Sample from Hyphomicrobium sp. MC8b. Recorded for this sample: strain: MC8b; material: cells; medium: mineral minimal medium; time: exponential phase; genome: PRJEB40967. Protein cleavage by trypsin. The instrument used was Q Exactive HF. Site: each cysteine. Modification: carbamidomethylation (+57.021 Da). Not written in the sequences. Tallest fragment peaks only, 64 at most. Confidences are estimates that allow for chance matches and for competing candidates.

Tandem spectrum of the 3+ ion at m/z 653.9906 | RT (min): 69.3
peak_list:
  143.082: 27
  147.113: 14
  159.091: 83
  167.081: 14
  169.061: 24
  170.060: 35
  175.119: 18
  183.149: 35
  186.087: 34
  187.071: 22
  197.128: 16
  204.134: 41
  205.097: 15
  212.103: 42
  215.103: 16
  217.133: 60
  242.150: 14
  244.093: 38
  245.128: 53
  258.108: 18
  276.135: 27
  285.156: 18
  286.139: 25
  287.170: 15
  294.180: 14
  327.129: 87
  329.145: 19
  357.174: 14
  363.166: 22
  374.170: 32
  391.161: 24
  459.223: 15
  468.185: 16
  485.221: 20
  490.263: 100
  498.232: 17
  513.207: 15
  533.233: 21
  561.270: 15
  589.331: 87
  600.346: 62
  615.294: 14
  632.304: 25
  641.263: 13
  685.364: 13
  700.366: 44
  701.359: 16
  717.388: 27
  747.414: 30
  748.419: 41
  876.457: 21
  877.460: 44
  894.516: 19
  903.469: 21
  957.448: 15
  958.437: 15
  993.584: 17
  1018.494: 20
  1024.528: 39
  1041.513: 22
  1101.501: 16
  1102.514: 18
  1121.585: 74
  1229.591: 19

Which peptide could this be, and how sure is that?
- AAVDAGFVPNDWQVGQTGK - 0.99

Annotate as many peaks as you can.
143.082 = b2, 147.113 = y1, 159.091 = immonium W, 204.134 = y2, 242.150 = b3, 244.093 = int(DAG), 276.135 = int(AGF), 285.156 = int(QVG), 286.139 = int(AVD), 287.170 = y3-18, 327.129 = int(PND), 357.174 = b4, 391.161 = int(DAGF), 490.263 = y5, 513.207 = int(PNDW), 589.331 = y6, 615.294 = y11^2+, 632.304 = b7, 641.263 = int(PNDWQ), 700.366 = y7-17, 717.388 = y7, 903.469 = y8, 1018.494 = y9, 1229.591 = y11

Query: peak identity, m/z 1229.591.
The ion observed at m/z 1229.591 is y11. It represents the last 11 residues (PNDWQVGQTGK), charge 1+.

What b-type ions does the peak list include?
b2, b3, b4 and b7.

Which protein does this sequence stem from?
Electron transfer flavoprotein subunit alpha (SAMN04488557_3623, A0A1I7NU88, Hyphomicrobium facile), residues 229 to 247; number of other genes with the same peptide: 1.